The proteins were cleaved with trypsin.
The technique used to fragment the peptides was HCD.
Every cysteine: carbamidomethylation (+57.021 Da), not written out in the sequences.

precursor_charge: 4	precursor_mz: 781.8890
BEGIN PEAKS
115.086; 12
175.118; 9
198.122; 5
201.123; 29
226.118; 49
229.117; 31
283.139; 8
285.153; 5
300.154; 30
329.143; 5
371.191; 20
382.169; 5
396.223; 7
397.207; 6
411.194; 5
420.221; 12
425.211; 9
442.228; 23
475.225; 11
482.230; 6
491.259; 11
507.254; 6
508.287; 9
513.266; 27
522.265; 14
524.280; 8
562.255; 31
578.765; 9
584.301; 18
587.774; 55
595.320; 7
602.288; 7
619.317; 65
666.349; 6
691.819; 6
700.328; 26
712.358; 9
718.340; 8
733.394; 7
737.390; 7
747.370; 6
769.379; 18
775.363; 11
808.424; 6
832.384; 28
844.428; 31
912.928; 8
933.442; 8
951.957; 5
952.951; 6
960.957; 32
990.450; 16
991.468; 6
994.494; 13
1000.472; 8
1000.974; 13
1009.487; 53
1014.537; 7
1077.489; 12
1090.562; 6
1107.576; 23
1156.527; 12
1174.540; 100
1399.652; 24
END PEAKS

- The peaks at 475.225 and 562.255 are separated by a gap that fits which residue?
  The residue mass of serine (S) is 87.032, which matches the gap of 87.030.

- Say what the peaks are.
  175.118 y1 +R, 475.225 y4 +GQD, 562.255 y5 +S, 718.340 y7 +GV, 775.363 y8 +G, 832.384 y9 +G, 933.442 y10 +T, 990.450 y11 +G, 1077.489 y12 +S, 1174.540 y13 +P, 587.774 y13(2+), 1399.652 y15 +PQ, 700.328 y15(2+), 960.957 y20(2+), 1009.487 y21(2+) +P, 229.117 b2 +DL, 300.154 b3 +A, 371.191 b4 +A, 442.228 b5 +A, 513.266 b6 +A, 584.301 b7 +A, 712.358 b8 +Q, 769.379 b9 +G, 994.494 b11 +PQ, 1107.576 b12 +L, 1156.527 y13-18, 578.765 y13-18(2+), 691.819 y15-17(2+), 951.957 y20-18(2+), 1000.472 y21-18(2+), 1000.974 y21-17(2+), 201.123 a2, 198.122 int PQ-28, 226.118 int PQ, 283.139 int QGP, 285.153 int AAAA, 396.223 int GPQL, 411.194 int QGPQ, 420.221 int PPPQ, 425.211 int PQAQ, 491.259 int PPPQA, 522.265 int PPQAQ, 619.317 int PPPQAQ

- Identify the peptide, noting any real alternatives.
  DLAAAAAQGPQLPPPQAQPQPSGTGGGVSGQDR (prob. 0.99)

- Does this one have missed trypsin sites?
  No site was missed.

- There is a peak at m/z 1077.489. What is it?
  That's y12 at m/z 1077.489, in other words the last 12 residues (SGTGGGVSGQDR), charge 1+.